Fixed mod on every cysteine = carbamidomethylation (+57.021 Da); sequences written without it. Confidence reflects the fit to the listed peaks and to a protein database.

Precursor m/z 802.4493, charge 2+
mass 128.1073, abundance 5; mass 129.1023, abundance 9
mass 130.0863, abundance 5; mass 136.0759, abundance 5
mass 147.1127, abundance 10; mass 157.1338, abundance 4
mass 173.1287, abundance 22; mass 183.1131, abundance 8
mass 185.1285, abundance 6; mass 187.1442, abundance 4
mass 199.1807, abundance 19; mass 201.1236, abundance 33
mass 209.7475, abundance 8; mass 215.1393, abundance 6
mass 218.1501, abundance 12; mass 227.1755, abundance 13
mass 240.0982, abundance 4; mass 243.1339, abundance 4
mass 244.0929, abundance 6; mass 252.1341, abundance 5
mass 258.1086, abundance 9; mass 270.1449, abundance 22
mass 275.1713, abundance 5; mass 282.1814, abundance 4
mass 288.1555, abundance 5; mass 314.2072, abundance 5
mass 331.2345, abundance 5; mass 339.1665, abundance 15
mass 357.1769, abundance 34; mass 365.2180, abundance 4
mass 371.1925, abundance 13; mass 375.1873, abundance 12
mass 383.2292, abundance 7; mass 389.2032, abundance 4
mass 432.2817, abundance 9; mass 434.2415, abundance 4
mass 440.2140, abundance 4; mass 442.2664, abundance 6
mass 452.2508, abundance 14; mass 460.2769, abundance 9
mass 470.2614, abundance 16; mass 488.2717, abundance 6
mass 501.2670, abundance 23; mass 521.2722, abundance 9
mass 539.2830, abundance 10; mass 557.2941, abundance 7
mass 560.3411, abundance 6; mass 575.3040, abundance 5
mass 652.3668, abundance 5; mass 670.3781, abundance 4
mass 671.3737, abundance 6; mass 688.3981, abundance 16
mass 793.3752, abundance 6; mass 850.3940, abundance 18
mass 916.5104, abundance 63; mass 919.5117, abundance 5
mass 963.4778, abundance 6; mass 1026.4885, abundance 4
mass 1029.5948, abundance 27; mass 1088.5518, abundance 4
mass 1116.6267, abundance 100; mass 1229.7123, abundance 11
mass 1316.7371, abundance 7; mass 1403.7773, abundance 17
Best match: VTSSISIIDQQTLAK [firm, 99%]
Chemical formula: C69H122N18O25
Calculated monoisotopic mass: 1602.8829 Da
Explained intensity: 62%
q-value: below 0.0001
Organism: Cupriavidus necator
Observed mass: 1602.884 Da
Explained peaks: y(1)-H2O (129.1023), y(1)-NH3 (130.0863), y(1) (147.1127), int(LA-CO) (157.1338), a(2) (173.1287), b(2)-H2O (183.1131), int(LA) (185.1285), int(TL-CO) (187.1442), int(II-CO) (199.1807), b(2) (201.1236), int(TL) (215.1393), y(2) (218.1501), int(II) (227.1755), int(DQ) (244.0929), b(3)-H2O (270.1449), b(3) (288.1555), y(3)-NH3 (314.2072), y(3) (331.2345), b(4)-H2O (357.1769), b(4) (375.1873), int(TSSI) (389.2032), y(4) (432.2817), a(5) (460.2769), b(5)-H2O (470.2614), b(5) (488.2717), b(6)-H2O (557.2941), y(5) (560.3411), b(6) (575.3040), b(7)-H2O (670.3781), y(6)-NH3 (671.3737), y(9) (1029.5948), y(10) (1116.6267), y(11) (1229.7123), y(12) (1316.7371), y(13) (1403.7773)

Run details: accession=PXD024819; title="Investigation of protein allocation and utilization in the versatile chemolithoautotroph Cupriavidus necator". Biological source: Cupriavidus necator H16. Recorded for this sample: strain: H16 (DSM 428); genome: GCA_000009285.2; material: whole cells; setting: chemostat steady state; medium: minimal medium, ammonium limitation (fructose carbon source); dilution rate: 0.25 per hour. enzyme=trypsin. Fragmentation by HCD; spectra measured on Q Exactive HF.